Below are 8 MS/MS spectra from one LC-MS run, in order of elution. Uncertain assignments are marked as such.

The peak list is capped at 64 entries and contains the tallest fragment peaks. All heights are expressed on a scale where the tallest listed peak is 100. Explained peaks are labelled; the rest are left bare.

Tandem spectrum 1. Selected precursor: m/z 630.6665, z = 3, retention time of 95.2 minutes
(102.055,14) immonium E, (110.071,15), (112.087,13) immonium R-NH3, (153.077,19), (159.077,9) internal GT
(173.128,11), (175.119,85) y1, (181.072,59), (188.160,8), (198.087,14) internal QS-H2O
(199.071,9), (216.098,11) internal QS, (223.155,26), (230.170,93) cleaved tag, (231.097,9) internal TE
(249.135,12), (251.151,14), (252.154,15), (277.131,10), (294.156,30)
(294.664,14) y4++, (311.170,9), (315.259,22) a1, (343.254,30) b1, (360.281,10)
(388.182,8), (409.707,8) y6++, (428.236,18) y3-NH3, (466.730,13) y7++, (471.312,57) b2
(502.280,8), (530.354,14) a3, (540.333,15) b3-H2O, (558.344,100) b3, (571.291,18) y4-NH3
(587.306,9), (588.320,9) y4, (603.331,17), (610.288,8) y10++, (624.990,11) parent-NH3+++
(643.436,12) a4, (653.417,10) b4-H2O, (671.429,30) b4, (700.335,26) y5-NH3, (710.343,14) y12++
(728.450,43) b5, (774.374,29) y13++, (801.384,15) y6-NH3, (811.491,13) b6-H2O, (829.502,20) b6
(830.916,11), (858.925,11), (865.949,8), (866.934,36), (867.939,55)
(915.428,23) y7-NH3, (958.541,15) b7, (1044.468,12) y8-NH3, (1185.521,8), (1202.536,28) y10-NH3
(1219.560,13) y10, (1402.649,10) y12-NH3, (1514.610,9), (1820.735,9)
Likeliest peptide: (+229.16)-LQSIGTENTEE(+14.02)NRR
Assignment confidence: probable

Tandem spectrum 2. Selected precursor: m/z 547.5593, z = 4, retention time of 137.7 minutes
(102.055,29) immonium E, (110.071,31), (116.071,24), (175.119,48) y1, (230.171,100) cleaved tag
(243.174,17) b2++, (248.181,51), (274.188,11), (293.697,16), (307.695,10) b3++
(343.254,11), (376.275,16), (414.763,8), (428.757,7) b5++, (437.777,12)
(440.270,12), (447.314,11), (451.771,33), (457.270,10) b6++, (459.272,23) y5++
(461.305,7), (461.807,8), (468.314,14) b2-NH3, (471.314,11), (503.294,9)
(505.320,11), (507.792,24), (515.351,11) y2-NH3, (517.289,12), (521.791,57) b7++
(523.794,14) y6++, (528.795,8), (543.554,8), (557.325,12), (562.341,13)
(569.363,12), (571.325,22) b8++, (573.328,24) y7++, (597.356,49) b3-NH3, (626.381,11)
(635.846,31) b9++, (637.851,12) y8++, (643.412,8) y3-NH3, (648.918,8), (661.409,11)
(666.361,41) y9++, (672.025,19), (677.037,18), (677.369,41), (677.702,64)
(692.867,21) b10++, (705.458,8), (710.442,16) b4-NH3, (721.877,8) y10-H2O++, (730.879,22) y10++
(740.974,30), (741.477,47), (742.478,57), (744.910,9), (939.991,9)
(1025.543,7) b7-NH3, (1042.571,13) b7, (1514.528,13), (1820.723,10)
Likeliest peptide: (+229.16)-VRELEGEVENE(+14.02)QK(+229.16)R
Assignment confidence: probable

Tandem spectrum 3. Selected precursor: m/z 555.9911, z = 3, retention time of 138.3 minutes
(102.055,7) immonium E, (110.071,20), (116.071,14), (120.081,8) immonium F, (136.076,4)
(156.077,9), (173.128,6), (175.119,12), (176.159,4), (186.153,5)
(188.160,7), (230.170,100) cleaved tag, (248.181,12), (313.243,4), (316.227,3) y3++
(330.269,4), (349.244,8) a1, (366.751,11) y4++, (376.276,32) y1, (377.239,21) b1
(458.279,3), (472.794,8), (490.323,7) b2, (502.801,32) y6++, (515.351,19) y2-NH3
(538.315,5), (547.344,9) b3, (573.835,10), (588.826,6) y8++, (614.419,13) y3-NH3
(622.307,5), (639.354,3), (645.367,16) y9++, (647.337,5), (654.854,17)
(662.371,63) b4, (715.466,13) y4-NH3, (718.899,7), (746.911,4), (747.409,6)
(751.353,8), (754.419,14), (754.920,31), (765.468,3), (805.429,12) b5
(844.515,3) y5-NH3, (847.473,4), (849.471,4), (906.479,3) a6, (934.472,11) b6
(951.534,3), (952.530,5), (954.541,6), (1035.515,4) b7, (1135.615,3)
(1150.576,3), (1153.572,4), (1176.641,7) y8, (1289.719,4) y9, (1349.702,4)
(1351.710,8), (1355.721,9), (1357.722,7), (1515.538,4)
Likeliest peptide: (+229.16)-FLGDE(+14.02)ETVRK(+229.16)
Assignment confidence: probable

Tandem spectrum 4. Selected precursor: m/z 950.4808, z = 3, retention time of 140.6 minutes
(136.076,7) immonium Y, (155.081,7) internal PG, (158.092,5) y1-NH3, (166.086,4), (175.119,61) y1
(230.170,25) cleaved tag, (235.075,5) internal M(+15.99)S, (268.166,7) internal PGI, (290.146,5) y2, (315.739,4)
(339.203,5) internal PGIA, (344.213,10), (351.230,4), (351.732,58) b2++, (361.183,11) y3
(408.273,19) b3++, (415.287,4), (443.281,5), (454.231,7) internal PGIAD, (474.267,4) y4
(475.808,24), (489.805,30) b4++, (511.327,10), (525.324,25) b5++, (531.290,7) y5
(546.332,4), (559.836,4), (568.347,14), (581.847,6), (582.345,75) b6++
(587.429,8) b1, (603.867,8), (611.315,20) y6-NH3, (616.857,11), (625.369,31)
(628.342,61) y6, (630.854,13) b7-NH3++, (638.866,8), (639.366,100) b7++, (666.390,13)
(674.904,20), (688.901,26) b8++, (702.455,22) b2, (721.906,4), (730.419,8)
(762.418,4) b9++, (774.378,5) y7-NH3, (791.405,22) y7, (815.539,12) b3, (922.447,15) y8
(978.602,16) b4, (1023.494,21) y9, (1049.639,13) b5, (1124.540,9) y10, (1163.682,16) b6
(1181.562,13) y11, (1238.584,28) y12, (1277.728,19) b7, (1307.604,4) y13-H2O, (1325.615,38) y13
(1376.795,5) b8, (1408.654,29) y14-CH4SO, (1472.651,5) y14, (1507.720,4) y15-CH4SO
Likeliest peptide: (+229.16)-K(+229.16)DLYANNVM(+15.99)SGGTTMYPGIADR at M+1
Assignment confidence: probable

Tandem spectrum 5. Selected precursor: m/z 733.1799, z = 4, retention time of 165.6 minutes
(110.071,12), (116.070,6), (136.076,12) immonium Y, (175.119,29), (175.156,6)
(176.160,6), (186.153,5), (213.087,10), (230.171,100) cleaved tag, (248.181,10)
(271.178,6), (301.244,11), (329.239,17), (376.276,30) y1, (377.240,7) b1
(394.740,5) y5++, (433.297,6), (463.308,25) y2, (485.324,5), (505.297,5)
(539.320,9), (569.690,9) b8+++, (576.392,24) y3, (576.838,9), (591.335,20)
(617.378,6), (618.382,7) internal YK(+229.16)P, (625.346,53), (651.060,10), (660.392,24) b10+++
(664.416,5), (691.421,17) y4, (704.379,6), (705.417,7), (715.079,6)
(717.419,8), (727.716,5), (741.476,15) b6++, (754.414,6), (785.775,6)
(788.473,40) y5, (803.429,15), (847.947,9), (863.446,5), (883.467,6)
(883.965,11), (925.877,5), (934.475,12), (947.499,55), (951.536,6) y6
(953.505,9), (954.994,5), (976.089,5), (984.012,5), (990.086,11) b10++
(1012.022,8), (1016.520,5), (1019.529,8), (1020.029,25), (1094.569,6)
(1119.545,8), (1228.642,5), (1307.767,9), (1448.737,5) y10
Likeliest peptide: (+229.16)-FK(+229.16)LNYK(+229.16)PQEE(+14.02)YPDLSK(+229.16)
Assignment confidence: possible
Not ruled out: (+229.16)-FK(+229.16)LNYK(+229.16)PQE(+14.02)EYPDLSK(+229.16) - unlikely

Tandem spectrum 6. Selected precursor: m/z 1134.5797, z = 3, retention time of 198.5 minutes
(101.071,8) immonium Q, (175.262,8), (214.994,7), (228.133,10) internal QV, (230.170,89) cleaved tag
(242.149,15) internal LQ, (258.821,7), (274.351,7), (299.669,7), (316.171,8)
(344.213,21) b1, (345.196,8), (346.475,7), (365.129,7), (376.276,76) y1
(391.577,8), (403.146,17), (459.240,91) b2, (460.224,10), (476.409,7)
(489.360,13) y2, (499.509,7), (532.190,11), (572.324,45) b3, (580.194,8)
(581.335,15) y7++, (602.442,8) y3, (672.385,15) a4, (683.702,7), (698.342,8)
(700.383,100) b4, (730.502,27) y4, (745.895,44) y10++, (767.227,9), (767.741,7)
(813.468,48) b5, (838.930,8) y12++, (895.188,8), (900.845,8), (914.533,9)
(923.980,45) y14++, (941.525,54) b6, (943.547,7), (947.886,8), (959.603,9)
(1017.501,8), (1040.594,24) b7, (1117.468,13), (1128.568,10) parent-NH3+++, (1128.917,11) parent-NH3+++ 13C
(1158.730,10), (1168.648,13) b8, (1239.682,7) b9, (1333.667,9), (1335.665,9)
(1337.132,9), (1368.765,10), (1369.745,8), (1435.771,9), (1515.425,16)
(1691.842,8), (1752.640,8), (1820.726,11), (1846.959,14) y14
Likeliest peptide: (+229.16)-NDLQLQVQAEADGLADAEERC(+57.02)DQLIK(+229.16) at M+1
Assignment confidence: likely

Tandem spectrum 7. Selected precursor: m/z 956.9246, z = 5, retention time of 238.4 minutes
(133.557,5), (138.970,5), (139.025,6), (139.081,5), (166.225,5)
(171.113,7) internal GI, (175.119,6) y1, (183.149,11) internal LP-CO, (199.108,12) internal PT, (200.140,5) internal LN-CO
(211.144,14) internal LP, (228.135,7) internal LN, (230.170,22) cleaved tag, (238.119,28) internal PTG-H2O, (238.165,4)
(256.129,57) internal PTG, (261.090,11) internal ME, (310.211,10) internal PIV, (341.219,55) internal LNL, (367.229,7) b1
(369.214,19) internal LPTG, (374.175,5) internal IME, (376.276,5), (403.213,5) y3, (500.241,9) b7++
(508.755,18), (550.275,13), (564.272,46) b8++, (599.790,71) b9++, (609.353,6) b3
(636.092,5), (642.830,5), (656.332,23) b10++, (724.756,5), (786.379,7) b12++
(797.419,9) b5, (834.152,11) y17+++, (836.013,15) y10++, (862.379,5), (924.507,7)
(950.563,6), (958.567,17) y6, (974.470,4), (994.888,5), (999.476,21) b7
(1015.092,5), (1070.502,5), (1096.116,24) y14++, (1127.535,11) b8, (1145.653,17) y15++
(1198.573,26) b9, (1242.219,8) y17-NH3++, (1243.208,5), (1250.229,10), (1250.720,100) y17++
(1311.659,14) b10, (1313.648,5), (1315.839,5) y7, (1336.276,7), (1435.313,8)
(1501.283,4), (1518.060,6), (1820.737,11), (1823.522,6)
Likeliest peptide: (+229.16)-HLEGMSDQAIMELNLPTGIPIVYELDQNLK(+229.16)PTK(+229.16)PMR at M+1
Assignment confidence: probable

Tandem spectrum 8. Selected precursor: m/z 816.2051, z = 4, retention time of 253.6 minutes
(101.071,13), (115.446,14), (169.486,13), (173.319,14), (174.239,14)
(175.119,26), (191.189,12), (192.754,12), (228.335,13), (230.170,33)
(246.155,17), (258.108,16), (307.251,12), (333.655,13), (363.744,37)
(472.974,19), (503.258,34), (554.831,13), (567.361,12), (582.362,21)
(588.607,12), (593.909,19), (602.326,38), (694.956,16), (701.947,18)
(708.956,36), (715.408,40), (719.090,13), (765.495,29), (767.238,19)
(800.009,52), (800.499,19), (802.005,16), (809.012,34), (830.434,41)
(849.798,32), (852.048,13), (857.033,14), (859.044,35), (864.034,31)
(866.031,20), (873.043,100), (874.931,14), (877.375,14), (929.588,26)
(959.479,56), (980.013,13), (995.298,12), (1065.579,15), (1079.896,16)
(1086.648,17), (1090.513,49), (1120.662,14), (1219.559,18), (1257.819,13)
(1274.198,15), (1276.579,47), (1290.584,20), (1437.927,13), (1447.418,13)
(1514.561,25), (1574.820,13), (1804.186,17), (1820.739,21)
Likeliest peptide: no confident match

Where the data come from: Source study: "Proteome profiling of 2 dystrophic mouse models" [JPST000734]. Sample organism: Mus musculus. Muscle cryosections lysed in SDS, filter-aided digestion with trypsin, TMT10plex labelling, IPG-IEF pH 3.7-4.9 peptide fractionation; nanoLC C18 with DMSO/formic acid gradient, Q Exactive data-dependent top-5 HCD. The sample: strain: C57BL/6 background; material: tibialis anterior muscle; health: mixed: healthy and Duchenne muscular dystrophy models; time: 16 weeks of age; multiplexed genotypes: wild type, mdx, mdx52 (3 mice each). Digested with trypsin. MS2 spectra: HCD, acquired on Q Exactive.